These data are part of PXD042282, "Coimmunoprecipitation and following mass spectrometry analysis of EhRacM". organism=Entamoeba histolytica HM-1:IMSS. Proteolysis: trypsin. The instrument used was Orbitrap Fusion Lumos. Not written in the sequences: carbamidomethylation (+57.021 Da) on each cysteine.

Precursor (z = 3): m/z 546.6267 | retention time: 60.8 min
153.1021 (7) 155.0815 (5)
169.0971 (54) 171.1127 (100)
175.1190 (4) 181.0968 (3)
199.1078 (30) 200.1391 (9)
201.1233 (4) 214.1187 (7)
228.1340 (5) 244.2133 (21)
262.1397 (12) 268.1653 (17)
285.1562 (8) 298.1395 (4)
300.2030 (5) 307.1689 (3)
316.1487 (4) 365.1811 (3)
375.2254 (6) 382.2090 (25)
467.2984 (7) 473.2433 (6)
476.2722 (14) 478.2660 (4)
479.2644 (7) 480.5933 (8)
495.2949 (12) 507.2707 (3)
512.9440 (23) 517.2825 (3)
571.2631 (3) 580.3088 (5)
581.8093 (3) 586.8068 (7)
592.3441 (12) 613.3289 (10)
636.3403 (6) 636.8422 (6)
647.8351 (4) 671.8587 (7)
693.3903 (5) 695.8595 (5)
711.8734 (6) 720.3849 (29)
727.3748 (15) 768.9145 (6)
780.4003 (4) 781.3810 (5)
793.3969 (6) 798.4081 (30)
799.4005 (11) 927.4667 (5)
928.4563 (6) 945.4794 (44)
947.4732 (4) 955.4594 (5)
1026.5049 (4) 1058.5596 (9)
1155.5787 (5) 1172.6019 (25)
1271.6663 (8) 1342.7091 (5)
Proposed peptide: TPPAVNIFANHTLDK
Probability correct: 99%
PTMs: none | Chemical formula: C74H116N20O22 | Calculated mass: 1636.8573 Da | Error: +0.6 ppm | Intensity explained: 84%
Peak identities:
153.1021 (7) [unassigned] 155.0815 (5) [unassigned]
169.0971 (54) [int PA] 171.1127 (100) [a2]
175.1190 (4) [unassigned] 181.0968 (3) [b2-H2O]
199.1078 (30) [b2] 200.1391 (9) [int NI-CO]
201.1233 (4) [unassigned] 214.1187 (7) [int VN]
228.1340 (5) [int NI] 244.2133 (21) [unassigned]
262.1397 (12) [y2] 268.1653 (17) [a3]
285.1562 (8) [int AVN] 298.1395 (4) [unassigned]
300.2030 (5) [unassigned] 307.1689 (3) [y5++]
316.1487 (4) [unassigned] 365.1811 (3) [unassigned]
375.2254 (6) [y3] 382.2090 (25) [int PAVN]
467.2984 (7) [unassigned] 473.2433 (6) [y8++]
476.2722 (14) [y4] 478.2660 (4) [unassigned]
479.2644 (7) [int PPAVN] 480.5933 (8) [y13+++]
495.2949 (12) [int PAVNI] 507.2707 (3) [unassigned]
512.9440 (23) [y14+++] 517.2825 (3) [unassigned]
571.2631 (3) [unassigned] 580.3088 (5) [b6]
581.8093 (3) [b11++] 586.8068 (7) [y10++]
592.3441 (12) [int PPAVNI] 613.3289 (10) [y5]
636.3403 (6) [y11++] 636.8422 (6) [y11++ M+1]
647.8351 (4) [unassigned] 671.8587 (7) [y12++]
693.3903 (5) [b7] 695.8595 (5) [unassigned]
711.8734 (6) [y13-NH3++] 720.3849 (29) [y13++]
727.3748 (15) [y6] 768.9145 (6) [y14++]
780.4003 (4) [y7-H2O] 781.3810 (5) [y7-NH3]
793.3969 (6) [unassigned] 798.4081 (30) [y7]
799.4005 (11) [unassigned] 927.4667 (5) [y8-H2O]
928.4563 (6) [y8-NH3] 945.4794 (44) [y8]
947.4732 (4) [unassigned] 955.4594 (5) [unassigned]
1026.5049 (4) [unassigned] 1058.5596 (9) [y9]
1155.5787 (5) [y10-NH3] 1172.6019 (25) [y10]
1271.6663 (8) [y11] 1342.7091 (5) [y12]